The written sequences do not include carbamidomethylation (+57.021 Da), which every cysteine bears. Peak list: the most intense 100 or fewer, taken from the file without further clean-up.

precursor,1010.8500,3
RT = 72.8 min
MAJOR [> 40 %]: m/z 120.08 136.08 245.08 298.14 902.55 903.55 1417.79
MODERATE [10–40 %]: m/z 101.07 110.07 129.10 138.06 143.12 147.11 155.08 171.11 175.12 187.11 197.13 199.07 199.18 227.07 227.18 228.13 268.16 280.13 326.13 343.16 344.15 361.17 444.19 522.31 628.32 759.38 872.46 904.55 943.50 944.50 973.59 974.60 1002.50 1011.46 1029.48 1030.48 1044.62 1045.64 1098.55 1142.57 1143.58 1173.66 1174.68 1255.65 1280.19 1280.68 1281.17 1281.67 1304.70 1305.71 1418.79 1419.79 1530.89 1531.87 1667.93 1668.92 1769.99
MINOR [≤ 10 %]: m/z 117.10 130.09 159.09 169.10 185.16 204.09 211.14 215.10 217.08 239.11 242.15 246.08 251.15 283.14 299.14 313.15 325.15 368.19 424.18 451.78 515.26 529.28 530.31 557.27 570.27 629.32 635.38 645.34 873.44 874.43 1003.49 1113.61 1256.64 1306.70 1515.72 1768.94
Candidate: EDVQPGTGMLAYTHILMEAAPGLLALYR
Conf.: very high, 99%
PTMs: none
Calculated mass: 3029.5354 Da
Intensity explained: 61%
Backbone bonds with an ion: 14 of 27
Source protein: Dol-P-Man:Man(7)GlcNAc(2)-PP-Dol alpha-1,6-mannosyltransferase (ALG12, Q9BV10)
Protein positions: 418-445
Taxon: Homo sapiens
Assignments:
101.07 → immonium Q
110.07 → immonium H
136.08 → immonium Y
143.12 → internal-GL-CO
155.08 → internal-PG
169.10 → internal-AP
171.11 → internal-GL
175.12 → y1
187.11 → internal-DV-CO
199.18 → internal-IL-CO
215.10 → internal-DV
217.08 → a2
227.07 → b2-H2O
227.18 → internal-IL
228.13 → internal-VQ
239.11 → internal-TH
245.08 → b2
246.08 → b2 13C
251.15 → internal-HI
268.16 → internal-PGL
283.14 → internal-QPG
313.15 → internal-PGTG
326.13 → b3-H2O
343.16 → internal-DVQ
344.15 → b3
444.19 → internal-PGTGM
451.78 → y8^2
522.31 → y4
557.27 → internal-PGTGML
635.38 → y5
902.55 → y8
903.55 → y8 13C
904.55 → y8 13C2
973.59 → y9
974.60 → y9 13C
1029.48 → b19^2
1044.62 → y10
1173.66 → y11
1280.19 → y24^2
1304.70 → y12
1305.71 → y12 13C
1417.79 → y13
1418.79 → y13 13C
1419.79 → y13 13C2
1530.89 → y14
1667.93 → y15
1668.92 → y15 13C

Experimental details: The sample was obtained from Homo sapiens. The sample: material: ejaculated spermatozoa. The protease used was trypsin. Ion dissociation was performed by HCD.